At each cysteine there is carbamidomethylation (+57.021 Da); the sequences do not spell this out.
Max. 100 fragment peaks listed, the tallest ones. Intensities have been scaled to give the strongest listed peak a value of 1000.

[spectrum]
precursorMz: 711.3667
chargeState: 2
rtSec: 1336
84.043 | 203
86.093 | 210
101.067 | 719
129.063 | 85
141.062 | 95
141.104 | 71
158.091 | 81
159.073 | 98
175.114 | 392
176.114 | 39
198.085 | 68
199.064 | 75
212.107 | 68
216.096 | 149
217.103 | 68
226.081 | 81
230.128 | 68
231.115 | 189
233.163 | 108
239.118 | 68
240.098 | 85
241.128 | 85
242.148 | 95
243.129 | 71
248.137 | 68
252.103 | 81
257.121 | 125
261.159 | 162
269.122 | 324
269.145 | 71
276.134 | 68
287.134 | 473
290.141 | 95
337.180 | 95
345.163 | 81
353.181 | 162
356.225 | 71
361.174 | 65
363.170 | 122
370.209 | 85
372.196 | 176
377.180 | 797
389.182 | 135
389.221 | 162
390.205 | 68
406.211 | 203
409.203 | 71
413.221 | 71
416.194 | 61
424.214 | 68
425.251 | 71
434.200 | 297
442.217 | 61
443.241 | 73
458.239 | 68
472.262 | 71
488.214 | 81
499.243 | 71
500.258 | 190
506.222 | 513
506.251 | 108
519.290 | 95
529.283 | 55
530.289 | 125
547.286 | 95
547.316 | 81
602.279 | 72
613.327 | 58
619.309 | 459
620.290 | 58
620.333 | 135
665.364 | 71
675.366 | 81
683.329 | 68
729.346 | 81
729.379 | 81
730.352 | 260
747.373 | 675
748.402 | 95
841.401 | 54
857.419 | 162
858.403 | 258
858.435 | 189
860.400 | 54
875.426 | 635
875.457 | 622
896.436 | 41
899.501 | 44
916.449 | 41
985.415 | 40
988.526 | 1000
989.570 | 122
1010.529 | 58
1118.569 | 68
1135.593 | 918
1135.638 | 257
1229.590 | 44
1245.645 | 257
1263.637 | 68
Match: ASQFLQQLESDR, 99%
Calculated monoisotopic mass: 1420.6947 Da
Bond coverage: 10 of 11
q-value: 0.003
Residues the ladder does not order: A1-S2
Fragment annotation:
mz,ion
84.043,imm. E-H2O
86.093,imm. L/I
141.062,b2-H2O
158.091,y1-NH3
159.073,b2
175.114,y1
176.114,y1 isotope
198.085,int. SQ-H2O
216.096,int. SQ
233.163,int. FL-CO
242.148,int. LQ
248.137,int. QF-CO
257.121,int. QQ
261.159,int. FL
269.122,b3-H2O
276.134,int. QF
287.134,b3
290.141,y2
345.163,int. SQF-H2O
363.170,int. SQF
370.209,int. LQQ
377.180,y3
389.221,int. QFL
406.211,a4
416.194,b4-H2O
434.200,b4
488.214,y4-H2O
506.222,y4
519.290,a5
529.283,b5-H2O
547.286,b5
602.279,y5-NH3
619.309,y5
675.366,b6
729.346,y6-H2O
730.352,y6-NH3
747.373,y6
857.419,y7-H2O
858.403,y7-NH3
875.426,y7
988.526,y8
1118.569,y9-NH3
1135.593,y9
1229.590,b11-H2O
1245.645,y10-H2O
1263.637,y10

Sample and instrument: The sample under study is from Schistosoma haematobium. Conditions of this sample: run type: fraction series; strain: Egyptian strain; extract: OFFGEL fraction, trypsin digest; fraction: 5. Digestion enzyme: trypsin. Source instrument: TripleTOF 5600.